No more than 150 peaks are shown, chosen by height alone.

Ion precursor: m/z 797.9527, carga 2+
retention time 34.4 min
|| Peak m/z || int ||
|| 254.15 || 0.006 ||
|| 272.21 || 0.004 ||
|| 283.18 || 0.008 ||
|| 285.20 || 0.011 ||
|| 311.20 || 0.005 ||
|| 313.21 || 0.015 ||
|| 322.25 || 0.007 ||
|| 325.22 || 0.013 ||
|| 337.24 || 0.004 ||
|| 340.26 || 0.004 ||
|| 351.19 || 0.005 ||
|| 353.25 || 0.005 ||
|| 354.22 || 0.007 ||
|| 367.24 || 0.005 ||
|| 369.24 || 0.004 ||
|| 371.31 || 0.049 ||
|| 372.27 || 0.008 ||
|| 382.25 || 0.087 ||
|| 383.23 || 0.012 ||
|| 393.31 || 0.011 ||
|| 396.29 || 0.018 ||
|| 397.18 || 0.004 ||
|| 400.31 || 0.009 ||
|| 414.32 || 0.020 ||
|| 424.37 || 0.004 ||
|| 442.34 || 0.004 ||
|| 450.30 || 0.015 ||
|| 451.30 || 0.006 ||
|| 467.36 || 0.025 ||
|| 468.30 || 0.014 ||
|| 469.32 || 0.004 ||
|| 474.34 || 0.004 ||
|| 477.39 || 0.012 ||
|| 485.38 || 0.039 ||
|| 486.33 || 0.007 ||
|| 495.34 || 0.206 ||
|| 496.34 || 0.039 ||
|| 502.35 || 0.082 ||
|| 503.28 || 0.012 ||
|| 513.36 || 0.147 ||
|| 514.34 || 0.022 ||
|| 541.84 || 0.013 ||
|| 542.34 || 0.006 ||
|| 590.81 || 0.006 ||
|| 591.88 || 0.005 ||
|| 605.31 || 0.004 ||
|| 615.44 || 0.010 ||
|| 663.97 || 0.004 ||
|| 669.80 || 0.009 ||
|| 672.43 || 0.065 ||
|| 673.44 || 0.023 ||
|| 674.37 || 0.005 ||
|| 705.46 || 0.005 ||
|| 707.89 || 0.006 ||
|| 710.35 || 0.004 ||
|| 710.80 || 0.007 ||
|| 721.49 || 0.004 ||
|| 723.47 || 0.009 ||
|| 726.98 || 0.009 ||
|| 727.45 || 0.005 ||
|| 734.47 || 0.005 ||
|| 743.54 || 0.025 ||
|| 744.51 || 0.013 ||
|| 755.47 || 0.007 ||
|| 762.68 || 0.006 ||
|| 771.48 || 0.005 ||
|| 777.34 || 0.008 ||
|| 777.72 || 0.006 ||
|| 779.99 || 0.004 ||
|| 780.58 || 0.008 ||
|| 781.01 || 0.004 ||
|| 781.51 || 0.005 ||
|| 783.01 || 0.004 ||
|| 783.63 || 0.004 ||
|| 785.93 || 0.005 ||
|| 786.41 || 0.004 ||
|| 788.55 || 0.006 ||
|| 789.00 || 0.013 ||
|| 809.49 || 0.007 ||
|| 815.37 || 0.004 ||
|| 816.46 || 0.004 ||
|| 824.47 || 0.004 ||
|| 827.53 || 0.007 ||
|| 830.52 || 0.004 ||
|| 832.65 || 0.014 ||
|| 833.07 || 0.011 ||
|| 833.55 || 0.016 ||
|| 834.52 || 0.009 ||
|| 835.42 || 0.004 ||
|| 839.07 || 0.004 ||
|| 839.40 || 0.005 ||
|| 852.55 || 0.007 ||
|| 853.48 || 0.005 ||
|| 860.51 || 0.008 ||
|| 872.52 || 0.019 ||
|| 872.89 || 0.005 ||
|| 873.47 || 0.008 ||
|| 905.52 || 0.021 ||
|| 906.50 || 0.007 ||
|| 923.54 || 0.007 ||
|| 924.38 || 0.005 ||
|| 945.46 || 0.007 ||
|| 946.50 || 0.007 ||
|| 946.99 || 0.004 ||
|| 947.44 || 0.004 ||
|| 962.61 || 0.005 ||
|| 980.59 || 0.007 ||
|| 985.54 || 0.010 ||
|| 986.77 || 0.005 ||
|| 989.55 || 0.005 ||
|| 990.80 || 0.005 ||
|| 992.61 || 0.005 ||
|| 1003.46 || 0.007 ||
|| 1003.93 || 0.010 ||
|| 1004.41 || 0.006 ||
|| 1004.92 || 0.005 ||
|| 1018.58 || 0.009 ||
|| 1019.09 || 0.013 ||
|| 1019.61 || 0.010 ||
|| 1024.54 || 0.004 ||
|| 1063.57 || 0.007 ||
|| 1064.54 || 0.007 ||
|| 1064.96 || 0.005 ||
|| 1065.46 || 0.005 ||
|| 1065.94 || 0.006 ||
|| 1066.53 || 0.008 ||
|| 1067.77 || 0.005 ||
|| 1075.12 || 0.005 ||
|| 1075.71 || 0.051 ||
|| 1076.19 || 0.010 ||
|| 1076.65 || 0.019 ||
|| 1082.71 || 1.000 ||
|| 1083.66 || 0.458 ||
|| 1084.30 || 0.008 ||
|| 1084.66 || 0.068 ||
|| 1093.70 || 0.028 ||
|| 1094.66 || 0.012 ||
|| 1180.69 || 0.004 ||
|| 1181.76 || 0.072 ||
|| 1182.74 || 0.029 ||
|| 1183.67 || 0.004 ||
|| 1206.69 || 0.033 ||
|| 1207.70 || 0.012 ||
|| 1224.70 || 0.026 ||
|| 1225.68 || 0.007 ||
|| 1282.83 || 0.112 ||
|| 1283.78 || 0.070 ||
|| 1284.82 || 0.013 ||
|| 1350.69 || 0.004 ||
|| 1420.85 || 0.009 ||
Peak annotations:
| m/z | ion |
|---|---|
| 371.31 | y3 |
| 502.35 | y4 |
| 672.43 | y6 |
| 743.54 | y7 |
| 1082.71 | y10 |
| 1181.76 | y11 |
| 1282.83 | y12 |
| 414.32 | b5 |
| 513.36 | b6 |
| 1093.70 | b12 |
| 1224.70 | b13 |
| 495.34 | b6-H2O |
| 905.52 | b10-H2O |
| 1075.71 | b12-H2O |
| 1206.69 | b13-H2O |
| 372.27 | y3 M+1 |
| 503.28 | y4 M+1 |
| 514.34 | b6 M+1 |
| 673.44 | y6 M+1 |
| 744.51 | y7 M+1 |
| 906.50 | b10-H2O M+1 |
| 1083.66 | y10 M+1 |
| 1094.66 | b12 M+1 |
| 1182.74 | y11 M+1 |
| 1207.70 | b13-H2O M+1 |
| 1225.68 | b13 M+1 |
| 1283.78 | y12 M+1 |
Peptide candidates:
* AAGITVPIEAGIMPVR, probability 99%
Calculated monoisotopic mass: 1593.8912 Da; From protein: Methylenetetrahydrofolate reductase (Blon_1454, B7GRV7); Protein positions: 185-200; Organism: Bifidobacterium longum; Measured neutral mass: 1593.891 Da; Order not fixed by the main ion series: A1-I4, P7-E9, G11-I12, P14-R16

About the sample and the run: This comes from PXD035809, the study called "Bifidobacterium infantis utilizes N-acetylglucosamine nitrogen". Organisms in this study: Bifidobacterium longum subsp. infantis and Bifidobacterium longum subsp. infantis ATCC 15697 = JCM 1222 = DSM 20088. The sample: strain: ATCC 15697 (UMA 272); material: cells; medium: modified MRS with L-cysteine 0.03% only; time: mid-exponential phase. The peptides come from proteins digested with trypsin. Mass spectrometer used: Orbitrap Fusion. Expect fragment mass errors of up to 0.5 m/z.